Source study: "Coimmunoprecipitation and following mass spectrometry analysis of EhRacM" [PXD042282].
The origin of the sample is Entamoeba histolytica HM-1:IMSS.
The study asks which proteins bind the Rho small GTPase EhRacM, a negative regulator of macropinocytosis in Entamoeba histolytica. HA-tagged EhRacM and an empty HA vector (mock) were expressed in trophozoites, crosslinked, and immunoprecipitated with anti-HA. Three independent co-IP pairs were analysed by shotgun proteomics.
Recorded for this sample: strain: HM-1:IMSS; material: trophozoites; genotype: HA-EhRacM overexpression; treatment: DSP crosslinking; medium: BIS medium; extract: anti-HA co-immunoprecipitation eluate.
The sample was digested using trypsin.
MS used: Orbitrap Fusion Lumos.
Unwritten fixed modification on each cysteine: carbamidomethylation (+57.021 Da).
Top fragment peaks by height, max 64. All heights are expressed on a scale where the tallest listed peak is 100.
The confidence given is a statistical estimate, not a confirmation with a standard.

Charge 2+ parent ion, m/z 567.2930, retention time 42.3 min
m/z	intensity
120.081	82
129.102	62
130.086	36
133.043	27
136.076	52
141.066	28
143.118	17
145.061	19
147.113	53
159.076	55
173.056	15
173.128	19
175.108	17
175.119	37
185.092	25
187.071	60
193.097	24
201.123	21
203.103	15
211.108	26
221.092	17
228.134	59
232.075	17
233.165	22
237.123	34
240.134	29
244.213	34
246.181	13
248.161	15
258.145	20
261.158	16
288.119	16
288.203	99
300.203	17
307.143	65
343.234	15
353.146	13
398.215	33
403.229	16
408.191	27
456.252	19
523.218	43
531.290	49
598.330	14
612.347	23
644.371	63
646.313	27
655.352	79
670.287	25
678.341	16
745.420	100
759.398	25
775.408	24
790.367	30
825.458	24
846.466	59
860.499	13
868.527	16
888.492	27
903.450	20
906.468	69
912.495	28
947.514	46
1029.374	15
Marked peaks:
- 159.076: a2
- 175.119: y1
- 187.071: b2
- 288.119: b3
- 288.203: y2
- 403.229: y3
- 531.290: y4
- 644.371: y5
- 745.420: y6
- 846.466: y7
- 947.514: y8
First choice: GETTTIQDLR (confident)
Modifications: none | Molecular formula: C46H80N14O19 | Theoretical neutral mass: 1132.5724 Da | Precursor error: -0.9 ppm | Explained intensity: 28% | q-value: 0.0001 | Protein match: Calcium-regulated actin-bundling protein C-terminal domain-containing protein (EHI_103860, C4LVM8) | Location: 69-78 | Neutral mass: 1132.571 Da | Order not fixed by the main ion series: G1-E2